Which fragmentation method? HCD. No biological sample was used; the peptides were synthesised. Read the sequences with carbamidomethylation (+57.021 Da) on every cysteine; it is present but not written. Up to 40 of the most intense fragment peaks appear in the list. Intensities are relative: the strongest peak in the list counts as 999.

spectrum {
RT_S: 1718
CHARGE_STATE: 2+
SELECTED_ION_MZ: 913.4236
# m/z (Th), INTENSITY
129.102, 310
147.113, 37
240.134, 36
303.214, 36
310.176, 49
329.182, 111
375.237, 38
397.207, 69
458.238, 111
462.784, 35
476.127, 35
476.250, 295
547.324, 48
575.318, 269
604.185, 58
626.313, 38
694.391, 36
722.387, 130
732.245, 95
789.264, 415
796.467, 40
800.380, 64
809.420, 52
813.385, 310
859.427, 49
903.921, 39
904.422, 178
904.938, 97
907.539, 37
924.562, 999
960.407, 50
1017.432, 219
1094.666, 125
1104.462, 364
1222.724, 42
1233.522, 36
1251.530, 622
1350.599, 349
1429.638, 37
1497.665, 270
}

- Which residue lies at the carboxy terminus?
  Lysine, written K.

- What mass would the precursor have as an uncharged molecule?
  1824.833 Da, where the mass equals 2 times (m/z − 1.00728).

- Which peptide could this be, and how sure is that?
  AEKFVFSGCSSTQSYK
Estimated probability: 99%

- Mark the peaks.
  129.102,y1-H2O
147.113,y1
310.176,y2
329.182,b3
375.237,int(KFV)
397.207,y3
458.238,b4-H2O
476.250,b4
547.324,a5
575.318,b5
626.313,y5
694.391,a6
722.387,b6
800.380,y7
809.420,b7
813.385,y14²⁺
904.422,precursor-H2O²⁺
960.407,y8
1017.432,y9
1104.462,y10
1233.522,y11-H2O
1251.530,y11
1350.599,y12
1429.638,b13
1497.665,y13

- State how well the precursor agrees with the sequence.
  The computed m/z is 913.4249; the error is therefore -1.4 ppm.

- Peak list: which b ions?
  b3, b4, b5, b6, b7 and b13.

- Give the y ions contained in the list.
  y1, y2, y3, y5, y7, y8, y9, y10, y11, y12, y13 and y14.

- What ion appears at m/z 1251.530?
  The peak at m/z 1251.530 is y11: the last 11 residues (FSGCSSTQSYK), charge 1+.